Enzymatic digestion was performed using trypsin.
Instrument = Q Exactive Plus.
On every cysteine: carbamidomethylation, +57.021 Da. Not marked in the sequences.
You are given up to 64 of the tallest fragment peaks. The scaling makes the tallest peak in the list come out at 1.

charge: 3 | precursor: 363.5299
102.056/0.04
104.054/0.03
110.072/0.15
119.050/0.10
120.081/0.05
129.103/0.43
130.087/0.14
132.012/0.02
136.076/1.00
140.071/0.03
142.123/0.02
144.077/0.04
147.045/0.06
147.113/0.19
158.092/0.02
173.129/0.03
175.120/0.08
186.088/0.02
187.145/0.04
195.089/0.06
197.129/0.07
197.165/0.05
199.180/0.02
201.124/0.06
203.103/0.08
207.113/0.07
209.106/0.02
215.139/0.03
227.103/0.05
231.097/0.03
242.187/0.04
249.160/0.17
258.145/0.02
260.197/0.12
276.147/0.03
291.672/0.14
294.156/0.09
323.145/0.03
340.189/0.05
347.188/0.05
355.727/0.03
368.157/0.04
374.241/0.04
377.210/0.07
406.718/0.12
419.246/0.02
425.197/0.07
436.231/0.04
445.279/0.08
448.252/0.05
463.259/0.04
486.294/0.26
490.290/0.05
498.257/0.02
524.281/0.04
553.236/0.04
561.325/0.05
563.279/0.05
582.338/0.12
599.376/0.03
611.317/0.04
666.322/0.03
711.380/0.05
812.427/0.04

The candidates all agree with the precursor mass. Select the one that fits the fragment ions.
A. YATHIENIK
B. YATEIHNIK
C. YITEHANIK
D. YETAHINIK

Candidate C, YITEHANIK. Matched ions (b and y): 5 for A, 5 for B, 10 for C and 4 for D.

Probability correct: 99%
Assigned peaks: [(147.113, "y1"), (260.197, "y2"), (374.241, "y3"), (445.279, "y4"), (582.338, "y5"), (291.672, "y5^2"), (711.380, "y6"), (812.427, "y7"), (406.718, "y7^2"), (463.259, "y8^2"), (129.103, "y1-H2O"), (130.087, "y1-NH3"), (242.187, "y2-H2O"), (347.188, "y6-H2O^2"), (249.160, "a2"), (158.092, "int AN-CO"), (186.088, "int AN"), (187.145, "int IT-CO"), (197.129, "int IT-H2O"), (203.103, "int TE-CO"), (215.139, "int IT"), (231.097, "int TE"), (323.145, "int HAN"), (368.157, "int TEH"), (436.231, "int HANI"), (102.056, "immonium E"), (110.072, "immonium H"), (136.076, "immonium Y")]